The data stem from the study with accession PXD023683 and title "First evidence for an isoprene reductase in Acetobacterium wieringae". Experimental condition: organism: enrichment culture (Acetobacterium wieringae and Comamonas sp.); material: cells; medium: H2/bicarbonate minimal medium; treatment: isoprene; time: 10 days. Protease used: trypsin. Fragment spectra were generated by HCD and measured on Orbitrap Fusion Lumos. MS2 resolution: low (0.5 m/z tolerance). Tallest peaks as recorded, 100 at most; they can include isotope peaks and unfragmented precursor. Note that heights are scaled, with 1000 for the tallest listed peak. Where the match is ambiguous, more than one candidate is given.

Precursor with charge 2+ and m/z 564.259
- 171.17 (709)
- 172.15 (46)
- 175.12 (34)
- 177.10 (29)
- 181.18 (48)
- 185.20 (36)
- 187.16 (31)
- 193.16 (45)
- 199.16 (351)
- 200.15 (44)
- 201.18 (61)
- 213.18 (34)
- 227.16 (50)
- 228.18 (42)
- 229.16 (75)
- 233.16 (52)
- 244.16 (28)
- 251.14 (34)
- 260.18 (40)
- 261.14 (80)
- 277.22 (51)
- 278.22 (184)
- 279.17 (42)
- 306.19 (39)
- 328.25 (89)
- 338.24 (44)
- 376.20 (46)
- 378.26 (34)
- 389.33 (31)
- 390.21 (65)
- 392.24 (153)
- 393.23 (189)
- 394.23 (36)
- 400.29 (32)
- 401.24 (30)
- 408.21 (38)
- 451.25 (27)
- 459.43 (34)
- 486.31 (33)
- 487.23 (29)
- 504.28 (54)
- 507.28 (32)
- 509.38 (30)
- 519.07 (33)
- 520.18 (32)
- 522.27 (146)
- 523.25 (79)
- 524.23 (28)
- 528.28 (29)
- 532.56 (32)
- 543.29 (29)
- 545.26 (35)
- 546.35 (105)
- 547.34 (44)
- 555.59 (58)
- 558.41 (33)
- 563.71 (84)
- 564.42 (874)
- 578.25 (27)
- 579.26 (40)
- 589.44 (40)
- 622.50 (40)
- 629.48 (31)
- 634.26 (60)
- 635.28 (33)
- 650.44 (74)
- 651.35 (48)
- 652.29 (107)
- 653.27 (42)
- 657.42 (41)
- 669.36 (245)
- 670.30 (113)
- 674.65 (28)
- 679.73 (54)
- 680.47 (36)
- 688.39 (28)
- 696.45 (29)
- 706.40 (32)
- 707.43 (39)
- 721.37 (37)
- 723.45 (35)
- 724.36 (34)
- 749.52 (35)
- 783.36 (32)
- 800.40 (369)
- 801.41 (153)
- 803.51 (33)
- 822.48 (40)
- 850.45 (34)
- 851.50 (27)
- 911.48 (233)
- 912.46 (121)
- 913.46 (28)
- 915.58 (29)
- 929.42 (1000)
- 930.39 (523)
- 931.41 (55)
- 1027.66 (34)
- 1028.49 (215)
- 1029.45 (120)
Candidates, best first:
1) VVEMFEDMK	99%
Mods: none
Calculated mass: 1126.5039 Da
Bond coverage: 7 of 8
Annotated peaks: 278.22 -> y2 +MK; 393.23 -> y3 +D; 522.27 -> y4 +E; 669.36 -> y5 +F; 800.40 -> y6 +M; 929.42 -> y7 +E; 1028.49 -> y8 +V; 199.16 -> b2 +VV; 328.25 -> b3 +E; 850.45 -> b7; 260.18 -> y2-H2O; 261.14 -> y2-NH3; 376.20 -> y3-NH3; 504.28 -> y4-H2O; 652.29 -> y5-NH3; 783.36 -> y6-NH3; 911.48 -> y7-H2O; 181.18 -> b2-H2O; 171.17 -> a2; 394.23 -> y3 iso1; 653.27 -> y5-NH3 iso1; 670.30 -> y5 iso1; 801.41 -> y6 iso1; 912.46 -> y7-H2O iso1; 930.39 -> y7 iso1; 1029.45 -> y8 iso1